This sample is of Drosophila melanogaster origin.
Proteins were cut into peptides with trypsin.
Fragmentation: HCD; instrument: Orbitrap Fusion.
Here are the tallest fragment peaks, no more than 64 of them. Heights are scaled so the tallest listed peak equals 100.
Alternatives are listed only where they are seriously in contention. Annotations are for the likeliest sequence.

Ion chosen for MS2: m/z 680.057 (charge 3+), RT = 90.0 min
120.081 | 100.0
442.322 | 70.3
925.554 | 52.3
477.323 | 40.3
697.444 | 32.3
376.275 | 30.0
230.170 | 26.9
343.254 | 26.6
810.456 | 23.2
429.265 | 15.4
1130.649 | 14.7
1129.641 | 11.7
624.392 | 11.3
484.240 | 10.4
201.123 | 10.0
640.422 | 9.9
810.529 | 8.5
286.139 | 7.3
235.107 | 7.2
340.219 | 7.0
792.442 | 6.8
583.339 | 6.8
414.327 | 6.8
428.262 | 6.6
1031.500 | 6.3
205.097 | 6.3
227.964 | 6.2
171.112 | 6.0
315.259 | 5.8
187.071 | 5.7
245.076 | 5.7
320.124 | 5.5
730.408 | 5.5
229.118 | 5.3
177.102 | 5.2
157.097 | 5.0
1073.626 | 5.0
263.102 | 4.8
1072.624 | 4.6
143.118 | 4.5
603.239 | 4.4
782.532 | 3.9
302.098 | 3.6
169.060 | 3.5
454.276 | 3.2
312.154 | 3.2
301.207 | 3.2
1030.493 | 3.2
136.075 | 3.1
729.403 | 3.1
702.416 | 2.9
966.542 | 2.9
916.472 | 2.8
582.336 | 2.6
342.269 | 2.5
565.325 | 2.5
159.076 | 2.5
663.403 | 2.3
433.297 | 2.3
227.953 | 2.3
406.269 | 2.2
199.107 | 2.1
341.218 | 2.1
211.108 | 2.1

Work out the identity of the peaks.
376.28	y1
477.32	y2
624.39	y3
810.46	y5
966.54	y7
343.25	b1
442.32	b2
640.42	b4
697.44	b5
810.53	b6
925.55	b7
1072.62	b8
1129.64	b9
663.40	y4-H2O
792.44	y5-H2O
315.26	a1
414.33	a2
782.53	a6
143.12	internal GL-CO
157.10	internal GV
159.08	internal TG
169.06	internal EG-H2O
171.11	internal GL
177.10	internal FG-CO
187.07	internal EG
199.11	internal PT
201.12	internal LD-CO
205.10	internal FG
229.12	internal LD
235.11	internal DF-CO
263.10	internal DF
286.14	internal GLD
320.12	internal DFG
484.24	internal PTGLD
120.08	imm. F
230.17	cleaved tag
1073.63	b8 isotope
1130.65	b9 isotope

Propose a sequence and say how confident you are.
- [TMT6plex]-LVPTGLDFGVEGFTK[TMT6plex]: near certain, 99%

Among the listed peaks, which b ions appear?
b1, b2, b4, b5, b6, b7, b8 and b9.

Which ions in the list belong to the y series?
y1, y2, y3, y5 and y7.

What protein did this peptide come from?
LD11307p (Dmel\CG8545, A1Z909), residues 590 to 604.